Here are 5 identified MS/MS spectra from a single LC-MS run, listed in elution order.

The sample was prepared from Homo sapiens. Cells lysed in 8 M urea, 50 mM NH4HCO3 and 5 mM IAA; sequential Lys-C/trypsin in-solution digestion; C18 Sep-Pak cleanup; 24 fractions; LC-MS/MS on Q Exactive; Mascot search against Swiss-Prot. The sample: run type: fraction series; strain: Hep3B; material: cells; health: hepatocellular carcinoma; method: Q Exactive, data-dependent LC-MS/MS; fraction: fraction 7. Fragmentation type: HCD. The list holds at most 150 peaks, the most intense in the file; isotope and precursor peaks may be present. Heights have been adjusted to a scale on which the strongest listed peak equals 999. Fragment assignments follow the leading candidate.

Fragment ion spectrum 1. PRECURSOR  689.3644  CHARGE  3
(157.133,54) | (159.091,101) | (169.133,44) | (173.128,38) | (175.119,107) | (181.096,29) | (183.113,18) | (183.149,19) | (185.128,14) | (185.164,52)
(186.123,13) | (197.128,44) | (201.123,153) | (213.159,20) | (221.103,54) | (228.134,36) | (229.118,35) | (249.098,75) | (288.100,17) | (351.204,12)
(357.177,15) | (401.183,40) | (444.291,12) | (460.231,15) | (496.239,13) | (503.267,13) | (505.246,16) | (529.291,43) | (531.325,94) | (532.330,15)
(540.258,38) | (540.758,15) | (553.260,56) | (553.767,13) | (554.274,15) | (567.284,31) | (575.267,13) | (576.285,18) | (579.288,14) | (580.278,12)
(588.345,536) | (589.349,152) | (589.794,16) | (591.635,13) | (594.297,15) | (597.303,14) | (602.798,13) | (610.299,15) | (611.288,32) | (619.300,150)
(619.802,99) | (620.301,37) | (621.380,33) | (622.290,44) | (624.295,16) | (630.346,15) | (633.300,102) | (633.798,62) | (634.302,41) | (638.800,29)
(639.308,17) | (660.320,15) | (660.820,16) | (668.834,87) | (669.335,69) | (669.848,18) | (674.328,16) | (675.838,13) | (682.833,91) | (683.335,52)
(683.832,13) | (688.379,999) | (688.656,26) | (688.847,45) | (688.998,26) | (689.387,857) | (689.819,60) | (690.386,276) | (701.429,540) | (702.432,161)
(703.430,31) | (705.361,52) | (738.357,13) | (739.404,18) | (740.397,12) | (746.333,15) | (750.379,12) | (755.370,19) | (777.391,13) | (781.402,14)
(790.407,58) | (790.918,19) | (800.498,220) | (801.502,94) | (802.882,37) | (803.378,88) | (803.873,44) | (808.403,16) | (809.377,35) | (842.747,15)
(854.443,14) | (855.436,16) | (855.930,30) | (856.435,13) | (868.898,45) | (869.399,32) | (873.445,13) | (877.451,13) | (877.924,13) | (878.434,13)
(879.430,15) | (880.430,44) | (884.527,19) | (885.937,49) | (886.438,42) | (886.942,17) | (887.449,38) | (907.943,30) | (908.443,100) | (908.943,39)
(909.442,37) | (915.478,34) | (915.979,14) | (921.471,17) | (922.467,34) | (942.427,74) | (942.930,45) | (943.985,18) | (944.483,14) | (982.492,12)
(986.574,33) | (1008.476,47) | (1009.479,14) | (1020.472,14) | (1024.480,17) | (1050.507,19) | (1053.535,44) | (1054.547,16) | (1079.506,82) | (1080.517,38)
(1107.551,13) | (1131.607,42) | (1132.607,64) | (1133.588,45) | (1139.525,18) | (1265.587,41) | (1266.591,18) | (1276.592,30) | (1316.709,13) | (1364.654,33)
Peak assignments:
y7: 701.429
y6: 588.345
y8: 800.498
y7 iso1: 702.432
a2: 201.123
y6 iso1: 589.349
y1: 175.119
b10^2+: 633.300
imm W: 159.091
y5: 531.325
y8 iso1: 801.502
b11^2+: 682.833
b14-NH3^2+ iso1: 803.378
b9: 1079.506
b10^2+ iso1: 633.798
b11^2+ iso1: 683.335
internal-VI-CO: 185.164
b8: 1008.476
b14-NH3^2+ iso2: 803.873
b7 iso1: 880.430
b5: 622.290
b10: 1265.587
b10^2+ iso2: 634.302
b9^2+: 540.258
b9 iso1: 1080.517
b14-NH3^2+: 802.882
b2: 229.118
b11: 1364.654
y9: 986.574
y7 iso2: 703.430
internal-VI: 213.159
b10 iso1: 1266.591
b10-H2O^2+: 624.295
b3: 357.177
b9^2+ iso1: 540.758
b7: 879.430
y5 iso1: 532.330
a5: 594.297
b8 iso1: 1009.479
b11^2+ iso2: 683.832
y4: 444.291
What it could be:
  DIQQHKEEAWVIGSVVAR with an M+1 precursor, probability 90%
Bonds covered: 12 of 17
From protein: Trifunctional purine biosynthetic protein adenosine-3 (GART, P22102)

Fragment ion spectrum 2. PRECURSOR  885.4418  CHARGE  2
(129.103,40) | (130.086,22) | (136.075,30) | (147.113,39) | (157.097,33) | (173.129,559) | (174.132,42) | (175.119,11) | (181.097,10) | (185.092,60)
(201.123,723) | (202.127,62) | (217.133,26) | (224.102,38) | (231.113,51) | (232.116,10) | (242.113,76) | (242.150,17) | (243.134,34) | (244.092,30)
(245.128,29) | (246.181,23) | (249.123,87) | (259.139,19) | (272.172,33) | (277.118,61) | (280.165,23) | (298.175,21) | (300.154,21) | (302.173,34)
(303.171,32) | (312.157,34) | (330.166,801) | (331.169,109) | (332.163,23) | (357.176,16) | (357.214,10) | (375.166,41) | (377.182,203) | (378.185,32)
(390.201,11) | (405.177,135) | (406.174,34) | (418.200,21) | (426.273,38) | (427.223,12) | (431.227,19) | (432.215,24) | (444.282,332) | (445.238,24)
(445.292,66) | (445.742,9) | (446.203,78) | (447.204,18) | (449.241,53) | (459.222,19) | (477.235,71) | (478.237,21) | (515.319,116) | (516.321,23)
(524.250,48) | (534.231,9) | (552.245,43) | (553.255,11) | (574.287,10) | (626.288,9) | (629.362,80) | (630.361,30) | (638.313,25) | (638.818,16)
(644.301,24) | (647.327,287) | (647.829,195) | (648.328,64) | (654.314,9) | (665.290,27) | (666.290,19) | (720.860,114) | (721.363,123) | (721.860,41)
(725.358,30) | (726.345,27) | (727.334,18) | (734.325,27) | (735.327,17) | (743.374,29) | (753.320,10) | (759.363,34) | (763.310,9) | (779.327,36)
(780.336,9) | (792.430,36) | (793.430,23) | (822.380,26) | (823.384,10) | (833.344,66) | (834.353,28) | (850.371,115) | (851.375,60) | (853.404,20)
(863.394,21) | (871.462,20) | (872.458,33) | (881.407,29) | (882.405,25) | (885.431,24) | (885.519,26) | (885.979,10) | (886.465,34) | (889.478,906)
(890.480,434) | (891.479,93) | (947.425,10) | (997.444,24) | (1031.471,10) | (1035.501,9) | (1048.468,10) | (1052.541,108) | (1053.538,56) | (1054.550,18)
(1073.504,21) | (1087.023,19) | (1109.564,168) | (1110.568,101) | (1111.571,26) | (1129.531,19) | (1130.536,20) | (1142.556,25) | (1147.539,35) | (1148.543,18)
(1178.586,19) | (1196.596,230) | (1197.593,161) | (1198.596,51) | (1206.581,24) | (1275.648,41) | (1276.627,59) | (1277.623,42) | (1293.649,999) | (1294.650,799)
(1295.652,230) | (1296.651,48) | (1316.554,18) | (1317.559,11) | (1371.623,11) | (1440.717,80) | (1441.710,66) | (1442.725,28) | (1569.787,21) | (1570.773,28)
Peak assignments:
y12: 1293.649
y8: 889.478
b3: 330.166
y12 iso1: 1294.650
b2: 201.123
a2: 173.129
y8 iso1: 890.480
y4: 444.282
y12^2+: 647.327
y11: 1196.596
y12 iso2: 1295.652
y12^2+ iso1: 647.829
y10: 1109.564
y11 iso1: 1197.593
internal-PSGY: 405.177
y13^2+ iso1: 721.363
y5: 515.319
y13^2+: 720.860
b3 iso1: 331.169
y9: 1052.541
y10 iso1: 1110.568
y8 iso2: 891.479
internal-EF-CO: 249.123
y6: 629.362
y13: 1440.717
internal-PYNA: 446.203
internal-PSG: 242.113
b4: 477.235
y13 iso1: 1441.710
y12^2+ iso2: 648.328
b2 iso1: 202.127
internal-EF: 277.118
internal-PS: 185.092
y12-NH3: 1276.627
y9 iso1: 1053.538
a4: 449.241
y11 iso2: 1198.596
y12 iso3: 1296.651
y12-NH3 iso1: 1277.623
a2 iso1: 174.132
y12-H2O: 1275.648
y13^2+ iso2: 721.860
internal-PYN: 375.166
y1-H2O: 129.103
y1: 147.113
internal-PSG-H2O: 224.102
y4-H2O: 426.273
y7: 792.430
internal-LE: 243.134
a3: 302.173
b3-H2O: 312.157
y8-NH3: 872.458
internal-PS-CO: 157.097
imm Y: 136.075
y6 iso1: 630.361
internal-FP: 245.128
b8: 881.407
y13 iso2: 1442.725
internal-PSGYPY: 665.290
y10 iso2: 1111.571
internal-FP-CO: 217.133
b8 iso1: 882.405
internal-PYNAPT: 644.301
y8^2+: 445.238
y2: 246.181
y5 iso1: 516.321
y7 iso1: 793.430
internal-PTV-H2O: 280.165
internal-FPS: 332.163
y1-NH3: 130.086
internal-PTV: 298.175
b4 iso1: 478.237
b8-H2O: 863.394
a8: 853.404
y8-H2O: 871.462
b4-H2O: 459.222
internal-PSGYPY iso1: 666.290
y11-H2O: 1178.586
internal-PYNA iso1: 447.204
y9 iso2: 1054.550
internal-LEF: 390.201
b5: 574.287
y8^2+ iso1: 445.742
What it could be:
  SLEFPSGYPYNAPTVK, probability 99%
Mass error: +1.0 ppm
Bonds covered: 13 of 15
From protein: Ubiquitin-conjugating enzyme E2 C (UBE2C, O00762)

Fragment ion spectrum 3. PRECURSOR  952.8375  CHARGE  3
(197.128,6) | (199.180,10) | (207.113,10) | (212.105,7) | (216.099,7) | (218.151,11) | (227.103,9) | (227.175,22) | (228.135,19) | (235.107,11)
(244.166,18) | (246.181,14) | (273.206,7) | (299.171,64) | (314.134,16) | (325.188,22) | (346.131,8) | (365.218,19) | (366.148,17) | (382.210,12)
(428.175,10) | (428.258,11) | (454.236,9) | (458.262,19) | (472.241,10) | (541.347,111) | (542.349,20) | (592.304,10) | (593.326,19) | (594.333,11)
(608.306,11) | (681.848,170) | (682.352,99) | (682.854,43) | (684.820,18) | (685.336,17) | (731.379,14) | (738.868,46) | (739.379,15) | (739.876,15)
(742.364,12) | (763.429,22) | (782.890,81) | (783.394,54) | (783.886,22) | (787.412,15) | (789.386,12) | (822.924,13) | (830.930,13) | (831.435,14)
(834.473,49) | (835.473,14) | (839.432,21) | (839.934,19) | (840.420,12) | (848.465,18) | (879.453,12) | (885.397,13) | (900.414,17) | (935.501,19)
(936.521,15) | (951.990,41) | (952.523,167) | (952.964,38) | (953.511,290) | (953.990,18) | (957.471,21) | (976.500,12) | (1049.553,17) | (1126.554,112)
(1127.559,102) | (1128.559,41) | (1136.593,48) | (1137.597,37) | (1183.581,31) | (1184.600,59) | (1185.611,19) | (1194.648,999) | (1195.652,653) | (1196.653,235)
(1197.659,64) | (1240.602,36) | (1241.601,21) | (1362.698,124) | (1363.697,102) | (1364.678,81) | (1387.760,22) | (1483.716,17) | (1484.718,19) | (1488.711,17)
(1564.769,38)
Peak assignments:
y13^2+: 681.848
y13: 1362.698
y13 iso1: 1363.697
y13^2+ iso1: 682.352
internal-ALN: 299.171
y8: 834.473
y11: 1136.593
y14^2+: 738.868
y13^2+ iso2: 682.854
y11 iso1: 1137.597
internal-LNP: 325.188
y7: 763.429
y5: 593.326
y9: 935.501
y3: 365.218
y10: 1049.553
internal-PES: 314.134
y8 iso1: 835.473
y16^2+ iso1: 831.435
y16^2+: 830.930
y5 iso1: 594.333
y2: 218.151
internal-NPES: 428.175
What it could be:
  LC[Carbamidomethyl]PPRYPKLAALNPESNTAGLDIFAK, probability 90%
Mass error: -3.4 ppm
Bonds covered: 11 of 25
From protein: Chloride intracellular channel protein 1 (CLIC1, O00299)

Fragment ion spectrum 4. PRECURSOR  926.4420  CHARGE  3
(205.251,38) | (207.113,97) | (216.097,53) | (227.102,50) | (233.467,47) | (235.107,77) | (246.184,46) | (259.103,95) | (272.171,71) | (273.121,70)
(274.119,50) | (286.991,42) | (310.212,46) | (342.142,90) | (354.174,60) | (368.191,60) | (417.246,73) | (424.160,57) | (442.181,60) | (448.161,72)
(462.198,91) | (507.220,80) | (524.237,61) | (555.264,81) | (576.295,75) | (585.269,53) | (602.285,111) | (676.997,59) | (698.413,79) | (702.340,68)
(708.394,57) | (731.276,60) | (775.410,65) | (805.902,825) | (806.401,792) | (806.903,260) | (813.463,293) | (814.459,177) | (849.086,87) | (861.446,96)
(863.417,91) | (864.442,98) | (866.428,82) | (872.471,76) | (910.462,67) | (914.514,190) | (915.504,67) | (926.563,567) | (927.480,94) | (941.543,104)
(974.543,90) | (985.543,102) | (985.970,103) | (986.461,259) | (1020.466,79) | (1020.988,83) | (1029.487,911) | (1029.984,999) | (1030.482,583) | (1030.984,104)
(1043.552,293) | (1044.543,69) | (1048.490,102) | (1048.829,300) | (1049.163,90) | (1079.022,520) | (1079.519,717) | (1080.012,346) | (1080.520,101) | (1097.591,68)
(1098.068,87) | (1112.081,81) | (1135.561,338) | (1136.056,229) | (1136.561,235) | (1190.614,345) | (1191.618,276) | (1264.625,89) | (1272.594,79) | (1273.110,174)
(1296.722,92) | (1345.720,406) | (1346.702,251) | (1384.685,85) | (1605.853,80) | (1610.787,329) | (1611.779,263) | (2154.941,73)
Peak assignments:
y18^2+ iso1: 1029.984
y18^2+: 1029.487
y13^2+: 805.902
y13^2+ iso1: 806.401
y19^2+ iso1: 1079.519
y18^2+ iso2: 1030.482
y19^2+: 1079.022
y19^2+ iso2: 1080.012
y9: 1190.614
y20^2+: 1135.561
y13: 1610.787
y6: 813.463
y8: 1043.552
y9 iso1: 1191.618
y13 iso1: 1611.779
y13^2+ iso2: 806.903
y20^2+ iso2: 1136.561
y20^2+ iso1: 1136.056
y7: 914.514
y6 iso1: 814.459
b6-H2O: 602.285
y18^2+ iso3: 1030.984
y17^2+: 985.970
y19^2+ iso3: 1080.520
a2: 207.113
internal-SGN: 259.103
y14^2+: 863.417
y11: 1384.685
y18-NH3^2+: 1020.988
b5: 507.220
y5-H2O: 698.413
y18-H2O^2+: 1020.466
b2: 235.107
y3: 417.246
internal-GNT: 273.121
b7-NH3: 702.340
internal-NT: 216.097
internal-PE: 227.102
b3-H2O: 274.119
What it could be:
  FSGNTLVSSSADPEGHFETPIWIER with an M+1 precursor, probability 85%
Bonds covered: 13 of 24
From protein: Neutral alpha-glucosidase AB (GANAB, Q14697)

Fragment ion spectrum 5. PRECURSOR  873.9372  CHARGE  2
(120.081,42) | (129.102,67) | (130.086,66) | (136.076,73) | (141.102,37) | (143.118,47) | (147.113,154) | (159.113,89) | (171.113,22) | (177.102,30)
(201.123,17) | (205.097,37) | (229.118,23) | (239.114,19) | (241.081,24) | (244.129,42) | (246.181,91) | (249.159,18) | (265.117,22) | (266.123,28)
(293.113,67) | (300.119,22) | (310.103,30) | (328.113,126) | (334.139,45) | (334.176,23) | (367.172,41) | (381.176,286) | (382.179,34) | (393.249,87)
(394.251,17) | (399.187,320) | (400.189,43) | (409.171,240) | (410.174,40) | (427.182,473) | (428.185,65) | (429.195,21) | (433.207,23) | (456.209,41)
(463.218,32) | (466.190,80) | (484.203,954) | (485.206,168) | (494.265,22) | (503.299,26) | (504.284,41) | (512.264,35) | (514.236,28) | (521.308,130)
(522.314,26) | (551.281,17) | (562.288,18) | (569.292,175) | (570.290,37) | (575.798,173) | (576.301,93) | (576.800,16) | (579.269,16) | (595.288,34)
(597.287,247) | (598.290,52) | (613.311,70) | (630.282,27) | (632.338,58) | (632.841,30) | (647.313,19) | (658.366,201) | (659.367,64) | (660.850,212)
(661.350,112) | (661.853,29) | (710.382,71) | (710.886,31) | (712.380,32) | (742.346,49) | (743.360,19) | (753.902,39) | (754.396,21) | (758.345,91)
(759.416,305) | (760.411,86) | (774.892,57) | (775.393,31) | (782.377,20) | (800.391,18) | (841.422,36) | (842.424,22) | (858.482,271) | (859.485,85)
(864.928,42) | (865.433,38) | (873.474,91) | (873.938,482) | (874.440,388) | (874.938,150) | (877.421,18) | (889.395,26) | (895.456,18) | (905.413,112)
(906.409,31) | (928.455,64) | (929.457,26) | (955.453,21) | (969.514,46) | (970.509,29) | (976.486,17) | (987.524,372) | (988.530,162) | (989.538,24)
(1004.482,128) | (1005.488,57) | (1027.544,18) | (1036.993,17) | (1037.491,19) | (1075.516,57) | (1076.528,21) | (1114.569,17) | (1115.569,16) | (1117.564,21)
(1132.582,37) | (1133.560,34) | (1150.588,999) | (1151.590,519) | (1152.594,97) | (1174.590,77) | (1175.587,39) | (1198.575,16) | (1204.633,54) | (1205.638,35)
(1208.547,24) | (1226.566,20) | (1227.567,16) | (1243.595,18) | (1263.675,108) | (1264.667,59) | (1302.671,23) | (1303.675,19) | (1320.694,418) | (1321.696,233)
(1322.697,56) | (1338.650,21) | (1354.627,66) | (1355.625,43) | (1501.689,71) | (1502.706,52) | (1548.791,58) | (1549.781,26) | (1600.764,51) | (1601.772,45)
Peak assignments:
y9: 1150.588
b5: 484.203
y9 iso1: 1151.590
p^2+: 873.938
b4: 427.182
y11: 1320.694
p^2+ iso1: 874.440
y8: 987.524
a4: 399.187
y6: 759.416
y7: 858.482
b6: 597.287
b4-H2O: 409.171
y11 iso1: 1321.696
y11^2+: 660.850
y5: 658.366
a6: 569.292
y9^2+: 575.798
b5 iso1: 485.206
y8 iso1: 988.530
y1: 147.113
p^2+ iso2: 874.938
y4: 521.308
b3: 328.113
y11^2+ iso1: 661.350
y10: 1263.675
y9 iso2: 1152.594
y9^2+ iso1: 576.301
y2: 246.181
y3: 393.249
y7 iso1: 859.485
b5-H2O: 466.190
imm Y: 136.076
y12^2+: 710.382
b13: 1501.689
internal-YE: 293.113
y1-H2O: 129.102
b12: 1354.627
y1-NH3: 130.086
b4 iso1: 428.185
y5 iso1: 659.367
y10 iso1: 1264.667
y10^2+: 632.338
y11 iso2: 1322.697
b6 iso1: 598.290
b14: 1600.764
b7-H2O: 742.346
internal-GI-CO: 143.118
y8-H2O: 969.514
b14 iso1: 1601.772
a4 iso1: 400.189
b12 iso1: 1355.625
imm F: 120.081
internal-SVG: 244.129
p-H2O^2+: 864.928
a5: 456.209
y4-NH3: 504.284
internal-THQ: 367.172
b4-H2O iso1: 410.174
y13^2+: 753.902
p-H2O^2+ iso1: 865.433
y9-H2O: 1132.582
a6 iso1: 570.290
internal-HQFV: 512.264
y9-NH3: 1133.560
internal-GIYE: 463.218
y12^2+ iso1: 710.886
b3-H2O: 310.103
y10^2+ iso1: 632.841
y8-H2O iso1: 970.509
y11^2+ iso2: 661.853
internal-HQ: 266.123
y4-H2O: 503.299
y4 iso1: 522.314
b8: 889.395
b11-H2O: 1208.547
b2: 241.081
y8 iso2: 989.538
internal-GIY: 334.176
y11-H2O: 1302.671
internal-EV: 229.118
a3: 300.119
internal-GI: 171.113
y8^2+: 494.265
internal-YE-CO: 265.117
b11: 1226.566
y11-H2O iso1: 1303.675
internal-TH: 239.114
y3 iso1: 394.251
internal-VT: 201.123
y9^2+ iso2: 576.800
b11 iso1: 1227.567
a11: 1198.575
What it could be:
  [Gln->pyro-Glu]-QESVGIYEVTHQFVK, probability 99%
Mass error: -1.5 ppm
Bonds covered: 13 of 14
From protein: CXXC motif containing zinc binding protein (CZIB, Q9NWV4)